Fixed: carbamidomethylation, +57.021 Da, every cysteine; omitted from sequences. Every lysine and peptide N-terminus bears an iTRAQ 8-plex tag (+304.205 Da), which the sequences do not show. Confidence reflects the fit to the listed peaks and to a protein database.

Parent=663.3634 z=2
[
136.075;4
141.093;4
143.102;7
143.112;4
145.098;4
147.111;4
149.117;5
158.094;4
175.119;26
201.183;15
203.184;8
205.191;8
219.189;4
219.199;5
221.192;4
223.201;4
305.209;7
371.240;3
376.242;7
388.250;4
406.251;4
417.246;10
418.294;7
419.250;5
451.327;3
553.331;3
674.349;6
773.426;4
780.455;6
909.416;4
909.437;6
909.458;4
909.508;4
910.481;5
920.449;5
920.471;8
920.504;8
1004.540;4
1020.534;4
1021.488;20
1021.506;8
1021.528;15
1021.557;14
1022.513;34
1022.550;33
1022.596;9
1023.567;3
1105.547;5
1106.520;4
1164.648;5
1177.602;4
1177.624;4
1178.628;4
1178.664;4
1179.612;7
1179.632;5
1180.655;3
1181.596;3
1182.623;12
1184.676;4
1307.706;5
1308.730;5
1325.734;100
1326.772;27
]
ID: TFVQELER (prob. 0.90)
Modified residues: only the fixed ones; Molecular formula: C52[13C]7H96N15[15N]O18; Error: -12.9 ppm; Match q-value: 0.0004; Taxon: Felis catus; Neutral mass: 1324.712 Da
Peak identities:
mz,ion
175.119,y1
417.246,y3
674.349,y5
773.426,y6
920.471,y7
553.331,b2
780.455,b4
909.508,b5
1022.596,b6
158.094,y1-NH3
1325.734,precursor

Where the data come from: Organism(s): Felis catus. Sample conditions: time: 7 days post-infection. Protein cleavage by trypsin. The instrument in this experiment was TripleTOF 5600.